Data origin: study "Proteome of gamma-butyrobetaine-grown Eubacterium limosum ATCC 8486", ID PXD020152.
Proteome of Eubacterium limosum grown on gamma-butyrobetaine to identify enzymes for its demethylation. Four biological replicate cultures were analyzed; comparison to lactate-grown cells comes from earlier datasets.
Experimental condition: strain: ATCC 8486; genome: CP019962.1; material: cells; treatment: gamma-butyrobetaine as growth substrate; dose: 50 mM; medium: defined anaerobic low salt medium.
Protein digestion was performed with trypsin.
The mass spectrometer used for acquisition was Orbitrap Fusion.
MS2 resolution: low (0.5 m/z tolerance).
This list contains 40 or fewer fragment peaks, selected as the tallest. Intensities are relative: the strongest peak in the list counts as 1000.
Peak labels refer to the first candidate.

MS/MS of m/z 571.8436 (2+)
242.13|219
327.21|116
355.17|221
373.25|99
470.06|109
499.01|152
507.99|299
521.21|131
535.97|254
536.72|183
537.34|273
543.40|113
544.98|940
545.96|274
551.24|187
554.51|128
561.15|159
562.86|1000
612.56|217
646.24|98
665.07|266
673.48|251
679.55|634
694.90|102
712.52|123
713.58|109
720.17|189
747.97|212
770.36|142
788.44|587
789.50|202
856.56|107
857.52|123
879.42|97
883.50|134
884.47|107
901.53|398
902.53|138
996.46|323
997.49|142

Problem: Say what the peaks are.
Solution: 242.13 is b3, 327.21 is a4, 355.17 is b4, 373.25 is y3, 507.99 is y9++, 543.40 is y10++, 562.86 is precursor-H2O++, 673.48 is y6, 770.36 is b8, 788.44 is y7, 789.50 is y7 M+1, 883.50 is b9, 901.53 is y8, 902.53 is y8 M+1, 996.46 is b10, 997.49 is b10 M+1

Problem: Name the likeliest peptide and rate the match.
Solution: GALIDTQALIK (prob. 99%)

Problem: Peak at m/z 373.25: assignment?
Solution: That peak, m/z 373.25, is y3: the last 3 residues (LIK), charge 1+.

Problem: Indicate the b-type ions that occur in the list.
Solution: b3, b4, b8, b9 and b10.